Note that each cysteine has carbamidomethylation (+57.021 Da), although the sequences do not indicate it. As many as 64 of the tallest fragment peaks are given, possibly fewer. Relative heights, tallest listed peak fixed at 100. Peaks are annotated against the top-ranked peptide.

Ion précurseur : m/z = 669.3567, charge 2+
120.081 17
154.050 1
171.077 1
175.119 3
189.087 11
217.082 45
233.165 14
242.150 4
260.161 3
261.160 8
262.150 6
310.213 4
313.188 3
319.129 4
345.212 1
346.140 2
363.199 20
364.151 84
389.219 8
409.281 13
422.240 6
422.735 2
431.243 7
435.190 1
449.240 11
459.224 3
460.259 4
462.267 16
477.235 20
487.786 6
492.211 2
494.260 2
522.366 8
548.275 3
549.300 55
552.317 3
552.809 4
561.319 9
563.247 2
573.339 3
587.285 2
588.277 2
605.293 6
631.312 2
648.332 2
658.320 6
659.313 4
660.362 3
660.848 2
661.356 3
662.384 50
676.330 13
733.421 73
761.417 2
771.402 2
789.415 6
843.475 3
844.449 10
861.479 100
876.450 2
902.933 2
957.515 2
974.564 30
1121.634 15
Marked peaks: 175.12 y1 +R | 262.15 y2 +S | 363.20 y3 +T | 462.27 y4 +V | 549.30 y5 +S | 662.38 y6 +L | 733.42 y7 +A | 861.48 y8 +Q | 431.24 y8(2+) | 974.56 y9 +I | 487.79 y9(2+) | 1121.63 y10 +F | 561.32 y10(2+) | 217.08 b2 +SE | 364.15 b3 +F | 477.24 b4 +I | 605.29 b5 +Q | 676.33 b6 +A | 789.42 b7 +L | 876.45 b8 +S | 843.48 y8-H2O | 844.45 y8-NH3 | 422.24 y8-H2O(2+) | 422.74 y8-NH3(2+) | 552.32 y10-H2O(2+) | 552.81 y10-NH3(2+) | 346.14 b3-H2O | 459.22 b4-H2O | 587.29 b5-H2O | 658.32 b6-H2O | 771.40 b7-H2O | 189.09 a2 | 449.24 a4 | 648.33 a6 | 761.42 a7 | 660.85 precursor-NH3(2+) | 233.17 internal FI-CO | 242.15 internal IQ | 261.16 internal FI | 313.19 internal IQA | 389.22 internal FIQ | 460.26 internal FIQA | 120.08 imm F
Call: SEFIQALSVTSR
Confidence: secure, 99%
Alternatives: none found
Mods: none | Monoisotopic mass: 1336.6987 Da | Protein match: Neuronal calcium sensor 1 (NCS1, P62166) | Organism: Homo sapiens | Order not fixed by the main ion series: S1-E2

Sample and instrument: The analysed material came from Homo sapiens. Ion dissociation was performed by HCD.